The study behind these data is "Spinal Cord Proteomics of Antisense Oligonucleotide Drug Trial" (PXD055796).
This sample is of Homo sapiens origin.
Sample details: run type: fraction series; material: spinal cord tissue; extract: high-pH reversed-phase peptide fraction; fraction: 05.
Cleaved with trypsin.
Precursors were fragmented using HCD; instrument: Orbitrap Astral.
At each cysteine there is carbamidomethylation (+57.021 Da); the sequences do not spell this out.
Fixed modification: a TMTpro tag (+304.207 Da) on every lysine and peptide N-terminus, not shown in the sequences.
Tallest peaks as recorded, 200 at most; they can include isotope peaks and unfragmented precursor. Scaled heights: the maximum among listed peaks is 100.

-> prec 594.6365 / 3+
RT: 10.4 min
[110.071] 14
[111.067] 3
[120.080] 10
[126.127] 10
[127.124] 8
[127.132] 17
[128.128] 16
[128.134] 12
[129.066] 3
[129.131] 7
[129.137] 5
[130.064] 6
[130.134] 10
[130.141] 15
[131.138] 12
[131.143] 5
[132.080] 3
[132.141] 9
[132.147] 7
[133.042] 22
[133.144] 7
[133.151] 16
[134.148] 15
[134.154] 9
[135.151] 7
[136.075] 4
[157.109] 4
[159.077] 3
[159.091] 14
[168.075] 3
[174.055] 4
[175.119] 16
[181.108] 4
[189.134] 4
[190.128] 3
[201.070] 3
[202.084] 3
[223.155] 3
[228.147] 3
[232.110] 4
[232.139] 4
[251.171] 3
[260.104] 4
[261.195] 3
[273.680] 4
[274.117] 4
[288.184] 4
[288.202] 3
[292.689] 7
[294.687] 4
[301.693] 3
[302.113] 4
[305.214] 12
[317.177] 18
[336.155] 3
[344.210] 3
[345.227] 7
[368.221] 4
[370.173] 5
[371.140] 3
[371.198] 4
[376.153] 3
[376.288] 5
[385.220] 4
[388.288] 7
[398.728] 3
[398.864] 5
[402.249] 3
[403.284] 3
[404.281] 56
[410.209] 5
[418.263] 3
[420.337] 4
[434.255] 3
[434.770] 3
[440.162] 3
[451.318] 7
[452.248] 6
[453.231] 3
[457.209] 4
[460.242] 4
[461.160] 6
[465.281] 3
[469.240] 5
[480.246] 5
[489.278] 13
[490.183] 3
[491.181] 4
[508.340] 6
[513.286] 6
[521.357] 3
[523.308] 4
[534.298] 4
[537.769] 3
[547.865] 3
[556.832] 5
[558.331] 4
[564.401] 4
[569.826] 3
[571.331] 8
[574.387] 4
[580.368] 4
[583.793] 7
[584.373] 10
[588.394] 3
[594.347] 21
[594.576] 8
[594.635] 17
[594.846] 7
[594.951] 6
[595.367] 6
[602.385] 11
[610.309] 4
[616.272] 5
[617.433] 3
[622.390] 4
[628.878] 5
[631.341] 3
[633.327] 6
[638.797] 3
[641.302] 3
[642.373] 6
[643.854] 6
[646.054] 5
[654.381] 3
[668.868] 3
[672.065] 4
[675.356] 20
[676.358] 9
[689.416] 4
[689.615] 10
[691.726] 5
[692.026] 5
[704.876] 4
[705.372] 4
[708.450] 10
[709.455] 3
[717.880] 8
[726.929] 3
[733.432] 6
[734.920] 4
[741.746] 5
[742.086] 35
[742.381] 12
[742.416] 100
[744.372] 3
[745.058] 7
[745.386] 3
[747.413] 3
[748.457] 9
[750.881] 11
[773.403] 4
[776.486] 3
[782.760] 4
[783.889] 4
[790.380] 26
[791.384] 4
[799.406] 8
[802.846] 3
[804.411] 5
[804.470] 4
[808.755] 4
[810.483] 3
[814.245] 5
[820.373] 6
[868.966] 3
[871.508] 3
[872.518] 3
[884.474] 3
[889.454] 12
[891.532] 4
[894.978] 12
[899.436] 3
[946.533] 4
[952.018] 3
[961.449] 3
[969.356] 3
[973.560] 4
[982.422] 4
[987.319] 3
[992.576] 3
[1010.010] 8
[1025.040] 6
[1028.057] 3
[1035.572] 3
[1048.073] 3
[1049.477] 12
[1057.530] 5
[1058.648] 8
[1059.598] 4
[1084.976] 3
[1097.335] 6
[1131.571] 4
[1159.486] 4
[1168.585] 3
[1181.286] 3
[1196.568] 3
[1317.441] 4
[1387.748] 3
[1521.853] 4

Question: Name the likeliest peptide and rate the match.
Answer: VPTMCVDWSNIR
Confidence: firm
Could also be: none found

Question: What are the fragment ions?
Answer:
- 126.127: reporter
- 127.124: reporter
- 127.132: reporter
- 128.128: reporter
- 128.134: reporter
- 129.131: reporter
- 129.137: reporter
- 130.134: reporter
- 130.141: reporter
- 131.138: reporter
- 131.143: reporter
- 132.141: reporter
- 132.147: reporter
- 133.042: C(cam) immonium
- 133.144: reporter
- 133.151: reporter
- 134.148: reporter
- 134.154: reporter
- 135.151: reporter
- 157.109: y(1)-H2O
- 159.091: W immonium
- 175.119: y(1)
- 288.202: y(2)
- 305.214: tag ion
- 376.288: a(1)
- 385.220: y(3)-NH3
- 402.249: y(3)
- 404.281: b(1)
- 489.278: y(4)
- 574.387: a(3)
- 584.373: b(3)-H2O
- 594.635: parent^3
- 602.385: b(3)
- 675.356: y(5)
- 676.358: y(5) iso1
- 733.432: b(4)
- 790.380: y(6)
- 791.384: y(6) iso1
- 889.454: y(7)
- 1049.477: y(8)

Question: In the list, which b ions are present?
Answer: b1, b3 and b4.

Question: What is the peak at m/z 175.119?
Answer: m/z 175.119 is due to y(1), that is, the last residue (R), charge 1+.

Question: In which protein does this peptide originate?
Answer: RAF proto-oncogene serine/threonine-protein kinase (RAF1, P04049), residues 180 to 191.